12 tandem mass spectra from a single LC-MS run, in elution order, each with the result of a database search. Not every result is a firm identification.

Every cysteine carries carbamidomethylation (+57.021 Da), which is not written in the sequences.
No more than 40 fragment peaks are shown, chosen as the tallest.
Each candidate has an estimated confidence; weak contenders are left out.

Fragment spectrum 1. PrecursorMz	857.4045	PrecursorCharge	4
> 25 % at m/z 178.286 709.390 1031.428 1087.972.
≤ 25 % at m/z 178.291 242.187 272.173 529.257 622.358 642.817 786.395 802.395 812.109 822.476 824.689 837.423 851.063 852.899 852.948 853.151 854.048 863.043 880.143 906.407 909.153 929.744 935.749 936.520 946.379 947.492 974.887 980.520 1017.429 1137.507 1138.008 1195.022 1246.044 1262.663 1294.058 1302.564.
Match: NDYDQTHTPM[Oxidation]FHQMEGLIVDTNISFTNLK with an M+1 precursor
Conf.: 45%
Close rivals: NDYDQTHTPMFHQM[Oxidation]EGLIVDTNISFTNLK with an M+1 precursor [40%]; other [15%]
Protein: Phenylalanine--tRNA ligase alpha subunit (pheS, P67037)
Annotated peaks, taking the likeliest candidate: 709.390 = y6; 1031.428 = b17++; 1087.972 = b18++; 853.151 = precursor-NH3++++ 13C; 1138.008 = b19++ 13C; 852.899 = precursor-NH3++++; 1302.564 = b22++; 622.358 = y5; 906.407 = b23+++; 822.476 = y7; 242.187 = y2-H2O; 936.520 = y8; 974.887 = b16++; 1195.022 = b20++; 1137.507 = b19++; 1294.058 = b22-NH3++; 946.379 = b15++

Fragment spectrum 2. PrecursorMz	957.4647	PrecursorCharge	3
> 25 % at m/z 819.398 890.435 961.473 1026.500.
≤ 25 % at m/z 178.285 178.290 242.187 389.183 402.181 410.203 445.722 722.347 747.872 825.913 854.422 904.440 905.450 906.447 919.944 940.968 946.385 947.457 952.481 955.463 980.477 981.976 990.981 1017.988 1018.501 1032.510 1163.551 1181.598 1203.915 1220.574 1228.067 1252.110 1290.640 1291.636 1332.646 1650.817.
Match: GNPTVE[Methyl]AEVHLEGGFVGMAAAPSGASTGSR
Conf.: 20%
Close rivals: GNPTVEAE[Methyl]VHLEGGFVGMAAAPSGASTGSR [15%]; other [65%]
Annotated peaks, taking the likeliest candidate: 819.398 = y9; 890.435 = y10; 1026.500 = b21++; 961.473 = y11; 955.463 = b19++; 1220.574 = y14; 1032.510 = y12; 990.981 = b20++; 410.203 = y9++; 854.422 = b17++; 825.913 = b16++; 919.944 = b18++; 722.347 = y8; 1163.551 = y13; 1650.817 = b16; 980.477 = y21++; 445.722 = y10++; 1017.988 = b21-NH3++; 981.976 = b20-H2O++; 1290.640 = b12

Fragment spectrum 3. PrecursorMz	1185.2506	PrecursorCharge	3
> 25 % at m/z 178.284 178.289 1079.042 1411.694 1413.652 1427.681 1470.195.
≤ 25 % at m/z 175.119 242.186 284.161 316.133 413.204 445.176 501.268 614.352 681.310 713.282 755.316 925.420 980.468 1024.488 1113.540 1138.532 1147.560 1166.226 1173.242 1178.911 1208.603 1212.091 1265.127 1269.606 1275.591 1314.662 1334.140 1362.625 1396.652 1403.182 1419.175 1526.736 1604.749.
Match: ITGTQLLCQDEHPSLLAALESHNVAVEYQCR with an M+1 precursor
Conf.: 99%
Protein: Uncharacterized ferredoxin-like protein YfaE (yfaE, P0ABW3)
Annotated peaks: 1413.652 = y24++; 1079.042 = y19++; 1470.195 = y25++; 1178.911 = precursor-H2O+++; 925.420 = y7; 1138.532 = y9; 1526.736 = y26++; 1113.540 = y29+++; 614.352 = b6; 1212.091 = y21++; 1396.652 = b12; 1362.625 = y11; 755.316 = y5; 1275.591 = y10; 175.119 = y1; 1269.606 = y22++; 1024.488 = y8; 501.268 = b5; 1265.127 = b23++; 1314.662 = b24++; 1604.749 = y13

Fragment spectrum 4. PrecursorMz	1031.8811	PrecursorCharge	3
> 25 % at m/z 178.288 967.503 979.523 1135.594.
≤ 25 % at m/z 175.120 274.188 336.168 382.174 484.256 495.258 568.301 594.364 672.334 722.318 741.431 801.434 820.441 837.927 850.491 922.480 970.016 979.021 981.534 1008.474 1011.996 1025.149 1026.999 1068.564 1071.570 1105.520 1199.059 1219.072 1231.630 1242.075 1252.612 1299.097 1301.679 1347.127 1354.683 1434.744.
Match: VAPAALAFVSEKGETSVGELPAPGSLYFQR with an M+2 precursor
Conf.: 60%
Close rivals: other [40%]
Annotated peaks: 1135.594 = y10; 967.503 = y8; 979.523 = b20++ 13C; 922.480 = b19++; 979.021 = b20++; 175.120 = y1; 568.301 = y10++; 1434.744 = y13; 484.256 = y8++; 741.431 = b8; 820.441 = b17-H2O++; 970.016 = b20-H2O++; 594.364 = b7

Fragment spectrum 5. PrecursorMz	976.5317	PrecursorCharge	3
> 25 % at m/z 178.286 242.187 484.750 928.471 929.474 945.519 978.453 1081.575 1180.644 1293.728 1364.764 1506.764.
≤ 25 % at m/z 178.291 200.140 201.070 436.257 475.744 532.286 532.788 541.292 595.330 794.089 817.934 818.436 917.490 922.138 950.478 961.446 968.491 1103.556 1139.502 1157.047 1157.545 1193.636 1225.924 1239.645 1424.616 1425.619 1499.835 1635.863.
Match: M[Oxidation]APALLT[Dehydrated]GNTIVIKPSEFTPNNAIAFAK
Conf.: 15%
Close rivals: M[Oxidation]APALLTGNT[Dehydrated]IVIKPSEFTPNNAIAFAK [15%]; other [70%]
Annotated peaks, taking the likeliest candidate: 1506.764 = y14; 1293.728 = b13; 1180.644 = b12; 945.519 = y9; 1081.575 = b11; 242.187 = int IK; 968.491 = b10; 818.436 = y15++ 13C; 200.140 = y2-H2O; 817.934 = y15++; 201.070 = b2-H2O; 595.330 = b6-H2O; 436.257 = y4; 1193.636 = y11; 950.478 = b10-H2O

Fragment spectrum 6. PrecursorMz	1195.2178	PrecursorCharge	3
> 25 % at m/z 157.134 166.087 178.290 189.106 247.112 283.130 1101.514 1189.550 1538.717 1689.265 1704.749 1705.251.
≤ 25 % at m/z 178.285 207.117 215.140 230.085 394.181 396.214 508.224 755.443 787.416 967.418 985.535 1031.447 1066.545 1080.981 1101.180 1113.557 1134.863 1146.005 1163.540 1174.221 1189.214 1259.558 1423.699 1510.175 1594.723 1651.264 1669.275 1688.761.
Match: VM[Oxidation]FNPGDTITSHDGWQMQVEEVKEENGLLTY
Conf.: 90%
Protein: RNA polymerase-associated protein RapA (rapA, P60241)
Annotated peaks: 1189.550 = precursor-NH3+++; 1538.717 = y27++; 247.112 = b2; 283.130 = y2; 508.224 = b4; 1669.275 = y29++; 1594.723 = b28++; 1066.545 = y9; 1189.214 = precursor-H2O+++; 1651.264 = b29++; 1080.981 = b19++; 394.181 = b3; 1259.558 = b22++; 1031.447 = b18++; 396.214 = y3; 967.418 = b17++; 1423.699 = y12

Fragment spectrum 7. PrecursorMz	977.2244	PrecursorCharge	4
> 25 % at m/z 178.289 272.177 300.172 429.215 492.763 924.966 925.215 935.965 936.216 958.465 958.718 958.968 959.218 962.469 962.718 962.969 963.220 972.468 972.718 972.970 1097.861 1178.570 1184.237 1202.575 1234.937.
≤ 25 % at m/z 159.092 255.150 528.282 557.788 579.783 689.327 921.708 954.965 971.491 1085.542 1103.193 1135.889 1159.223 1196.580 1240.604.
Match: WLELGLTDEEKQNQWEQLAEQYDELKHEFEK
Conf.: 40%
Close rivals: other [60%]
Annotated peaks: 272.177 = a2; 300.172 = b2; 935.965 = b15++; 972.970 = precursor-NH3++++; 429.215 = b3; 972.718 = precursor-H2O++++; 159.092 = Imm-W; 1103.193 = y26+++; 689.327 = y5; 1240.604 = y30+++

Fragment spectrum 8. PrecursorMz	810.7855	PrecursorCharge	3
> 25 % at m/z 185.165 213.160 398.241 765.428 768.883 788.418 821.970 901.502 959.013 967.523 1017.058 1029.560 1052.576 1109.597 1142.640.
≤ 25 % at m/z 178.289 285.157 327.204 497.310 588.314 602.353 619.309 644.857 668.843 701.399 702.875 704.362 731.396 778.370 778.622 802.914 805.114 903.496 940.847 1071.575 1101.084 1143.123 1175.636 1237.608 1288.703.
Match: LVNAVQQDVHAILQLGEAQIE[Methyl]K
Conf.: 80%
Close rivals: other [20%]
Annotated peaks: 1109.597 = y20++; 788.418 = y7; 185.165 = a2; 967.523 = b9; 765.428 = b14++; 821.970 = b15++; 1017.058 = y18++; 213.160 = b2; 1142.640 = y10; 901.502 = y8; 398.241 = b4; 959.013 = y17-NH3++; 1029.560 = y9; 1052.576 = y19++; 327.204 = b3; 805.114 = precursor-NH3+++; 701.399 = b13++; 644.857 = b12++; 903.496 = y16++; 497.310 = b5; 731.396 = y6; 588.314 = b11++; 602.353 = y5; 1288.703 = b12; 1101.084 = y20-NH3++; 285.157 = int VNA

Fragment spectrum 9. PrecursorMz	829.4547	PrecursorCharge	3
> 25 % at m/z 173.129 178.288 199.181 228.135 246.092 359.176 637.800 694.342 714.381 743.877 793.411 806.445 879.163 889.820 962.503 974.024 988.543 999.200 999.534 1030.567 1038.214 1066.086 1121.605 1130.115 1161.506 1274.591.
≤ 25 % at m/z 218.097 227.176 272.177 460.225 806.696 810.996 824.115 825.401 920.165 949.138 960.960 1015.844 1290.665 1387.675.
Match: VQQAIDTITLLQME[Methyl]IEELKEK
Conf.: 10%
Close rivals: VQQAIDTITLLQMEIE[Methyl]ELKEK [10%]; VQQAIDTITLLQMEIEE[Methyl]LKEK [10%]; VQQAIDTITLLQMEIEELKE[Methyl]K [10%]; other [60%]
Annotated peaks, taking the likeliest candidate: 1130.115 = y19++; 228.135 = b2; 1066.086 = y18++; 974.024 = y16++; 1030.567 = y17++; 1121.605 = y19-NH3++; 1290.665 = y10

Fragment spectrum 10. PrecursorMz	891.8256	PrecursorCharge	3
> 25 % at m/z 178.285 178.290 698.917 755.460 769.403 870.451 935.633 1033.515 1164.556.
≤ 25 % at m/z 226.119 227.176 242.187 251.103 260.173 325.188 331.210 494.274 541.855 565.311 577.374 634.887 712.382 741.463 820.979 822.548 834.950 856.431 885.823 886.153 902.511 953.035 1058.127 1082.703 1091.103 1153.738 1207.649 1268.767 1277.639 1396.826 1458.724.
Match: ILGLKPTVIFADQIMYTGFAYAAR[Methyl]
Conf.: 85%
Close rivals: other [15%]
Protein: DNA-directed RNA polymerase subunit beta' (rpoC, P0A8T8)
Annotated peaks: 1164.556 = y10; 1033.515 = y9; 870.451 = y8; 769.403 = y7; 935.633 = b9; 698.917 = b13++; 755.460 = b14++; 634.887 = b12++; 1277.639 = y11; 822.548 = b8; 1082.703 = b10; 953.035 = b17++; 886.153 = precursor-NH3+++; 712.382 = y6; 820.979 = b15++; 565.311 = y5; 1153.738 = b11; 494.274 = y4; 902.511 = b16++; 1396.826 = b13; 1207.649 = b22++; 541.855 = b10++; 1268.767 = b12; 242.187 = int LK; 227.176 = b2; 331.210 = y3; 260.173 = y2; 885.823 = precursor-H2O+++; 577.374 = b11++

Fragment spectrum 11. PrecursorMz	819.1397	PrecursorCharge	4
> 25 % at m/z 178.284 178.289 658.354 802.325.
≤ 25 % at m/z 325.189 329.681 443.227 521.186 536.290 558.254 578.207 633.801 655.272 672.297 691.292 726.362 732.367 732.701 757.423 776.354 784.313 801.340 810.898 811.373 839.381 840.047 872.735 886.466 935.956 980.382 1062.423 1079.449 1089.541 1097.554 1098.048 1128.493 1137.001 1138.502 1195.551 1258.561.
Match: EGNNLYCEVPINFAMAALGGEIEVPTLDGR with an aluminium ion in place of three protons (+23.958 Da); the site is not settled
Conf.: 40%
Close rivals: other [60%]
Annotated peaks: 658.354 = y6; 1079.449 = b9; 1098.048 = y21++; 980.382 = b8; 757.423 = y7; 1062.423 = b9-NH3; 329.681 = y6++; 886.466 = y8; 1089.541 = y21-NH3++; 633.801 = y12++; 325.189 = int PIN; 443.227 = y4-NH3; 935.956 = y18++

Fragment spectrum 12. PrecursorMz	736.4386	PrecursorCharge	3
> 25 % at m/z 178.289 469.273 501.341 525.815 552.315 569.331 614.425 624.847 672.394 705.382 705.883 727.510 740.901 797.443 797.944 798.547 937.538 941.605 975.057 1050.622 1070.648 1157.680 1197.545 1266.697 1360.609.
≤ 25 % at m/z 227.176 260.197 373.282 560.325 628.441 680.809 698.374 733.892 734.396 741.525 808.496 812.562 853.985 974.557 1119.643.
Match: LPVVATLNELSEE[Methyl]ALIQILK
Conf.: 85%
Close rivals: other [15%]
Protein: ATP-dependent Clp protease ATP-binding subunit ClpX (clpX, P0A6H3)
Annotated peaks: 937.538 = b9; 1157.680 = y10; 798.547 = y7; 941.605 = y8; 614.425 = y5; 727.510 = y6; 501.341 = y4; 1050.622 = b10; 1266.697 = b12; 1070.648 = y9; 260.197 = y2; 808.496 = b8; 1119.643 = b11-H2O; 373.282 = y3; 227.176 = int LI

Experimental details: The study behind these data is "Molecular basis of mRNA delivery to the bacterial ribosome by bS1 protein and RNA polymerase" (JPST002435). The sample material stems from Escherichia coli. Experimental condition: fraction: peptide SEC fraction 6. For digestion, trypsin was used. Mass spectrometer Orbitrap Fusion Lumos, fragmentation HCD.